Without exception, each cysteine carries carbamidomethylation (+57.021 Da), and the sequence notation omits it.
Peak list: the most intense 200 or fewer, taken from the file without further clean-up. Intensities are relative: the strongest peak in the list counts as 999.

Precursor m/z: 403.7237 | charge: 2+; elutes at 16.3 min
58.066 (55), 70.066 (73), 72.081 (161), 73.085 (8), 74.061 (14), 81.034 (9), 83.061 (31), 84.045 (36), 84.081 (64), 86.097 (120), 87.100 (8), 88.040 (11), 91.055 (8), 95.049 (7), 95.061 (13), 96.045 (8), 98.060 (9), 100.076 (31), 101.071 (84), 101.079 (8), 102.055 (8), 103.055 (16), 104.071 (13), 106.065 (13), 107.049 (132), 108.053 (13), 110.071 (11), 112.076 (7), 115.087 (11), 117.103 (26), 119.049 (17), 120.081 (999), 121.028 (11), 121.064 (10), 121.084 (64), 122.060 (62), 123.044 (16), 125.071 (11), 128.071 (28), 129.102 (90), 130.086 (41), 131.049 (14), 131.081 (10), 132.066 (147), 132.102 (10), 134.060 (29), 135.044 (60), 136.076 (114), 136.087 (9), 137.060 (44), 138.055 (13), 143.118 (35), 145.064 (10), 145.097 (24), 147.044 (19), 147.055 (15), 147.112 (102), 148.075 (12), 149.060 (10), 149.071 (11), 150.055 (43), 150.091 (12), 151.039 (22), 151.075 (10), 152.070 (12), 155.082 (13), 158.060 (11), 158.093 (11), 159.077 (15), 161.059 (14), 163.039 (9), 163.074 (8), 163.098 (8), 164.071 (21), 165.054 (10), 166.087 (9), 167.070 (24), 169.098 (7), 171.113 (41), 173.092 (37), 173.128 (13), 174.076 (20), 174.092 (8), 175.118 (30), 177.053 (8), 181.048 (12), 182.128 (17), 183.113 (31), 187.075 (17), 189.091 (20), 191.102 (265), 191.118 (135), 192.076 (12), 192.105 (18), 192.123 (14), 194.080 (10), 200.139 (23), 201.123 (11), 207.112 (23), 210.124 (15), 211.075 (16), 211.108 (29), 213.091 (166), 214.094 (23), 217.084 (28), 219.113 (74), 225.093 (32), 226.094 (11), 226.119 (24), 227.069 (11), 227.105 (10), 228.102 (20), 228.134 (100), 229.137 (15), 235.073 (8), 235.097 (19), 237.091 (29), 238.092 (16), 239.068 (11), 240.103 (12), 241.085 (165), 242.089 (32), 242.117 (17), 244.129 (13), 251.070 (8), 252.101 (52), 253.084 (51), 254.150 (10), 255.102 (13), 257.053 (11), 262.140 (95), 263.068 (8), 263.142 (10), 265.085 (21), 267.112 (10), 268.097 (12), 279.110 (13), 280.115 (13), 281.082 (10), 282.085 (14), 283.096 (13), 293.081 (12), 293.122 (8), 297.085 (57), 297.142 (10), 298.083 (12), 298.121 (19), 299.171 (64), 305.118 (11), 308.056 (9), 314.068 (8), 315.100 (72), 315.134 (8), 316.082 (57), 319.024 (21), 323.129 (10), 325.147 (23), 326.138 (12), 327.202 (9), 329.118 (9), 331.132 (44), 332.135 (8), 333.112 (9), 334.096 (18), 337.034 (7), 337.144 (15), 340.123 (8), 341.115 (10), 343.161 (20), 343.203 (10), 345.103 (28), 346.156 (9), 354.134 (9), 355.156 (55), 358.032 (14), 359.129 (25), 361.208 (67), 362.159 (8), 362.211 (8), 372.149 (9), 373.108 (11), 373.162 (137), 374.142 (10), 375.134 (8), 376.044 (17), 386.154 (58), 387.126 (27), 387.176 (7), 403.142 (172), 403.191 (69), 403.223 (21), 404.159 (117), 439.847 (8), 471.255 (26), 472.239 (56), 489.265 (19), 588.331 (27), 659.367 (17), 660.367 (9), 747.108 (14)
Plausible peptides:
- FAVQVDK, very strong, 99%
Modified residues: none
Molecular formula: C37H59N9O11
Precursor error: -0.7 ppm
Bonds covered: 6 of 6
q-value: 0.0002
Observed mass: 805.433 Da
Order taken from the database: none
Interpreted peaks:
* 72.081 = imm(V)
* 73.085 = imm(V) 13C
* 84.045 = imm(Q-NH3)
* 84.081 = imm(K-NH3)
* 88.040 = imm(D)
* 101.071 = imm(Q)
* 120.081 = imm(F)
* 121.084 = imm(F) 13C
* 129.102 = y(1)-H2O
* 130.086 = y(1)-NH3
* 147.112 = y(1)
* 191.118 = a(2)
* 192.123 = a(2) 13C
* 219.113 = b(2)
* 244.129 = y(2)-H2O
* 262.140 = y(2)
* 263.142 = y(2) 13C
* 299.171 = int(AVQ)
* 327.202 = int(VQV)
* 343.161 = int(QVD)
* 343.203 = y(3)-H2O
* 361.208 = y(3)
* 362.211 = y(3) 13C
* 471.255 = y(4)-H2O
* 472.239 = y(4)-NH3
* 489.265 = y(4)
* 588.331 = y(5)
* 659.367 = y(6)
* 660.367 = y(6) 13C

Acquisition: Sample origin: Saccharomyces cerevisiae. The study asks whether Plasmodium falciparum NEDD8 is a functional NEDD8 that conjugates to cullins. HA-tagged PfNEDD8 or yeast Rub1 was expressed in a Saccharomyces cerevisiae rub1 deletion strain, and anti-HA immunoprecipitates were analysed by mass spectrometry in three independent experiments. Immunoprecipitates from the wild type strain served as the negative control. Experimental condition: strain: BY4741; material: anti-HA immunoprecipitate of cell lysate; genotype: wild type; treatment: anti-HA immunoprecipitation; medium: YPD; extract: in-gel tryptic digest. Digestion: trypsin. Spectra from Q Exactive HF, fragmentation method HCD.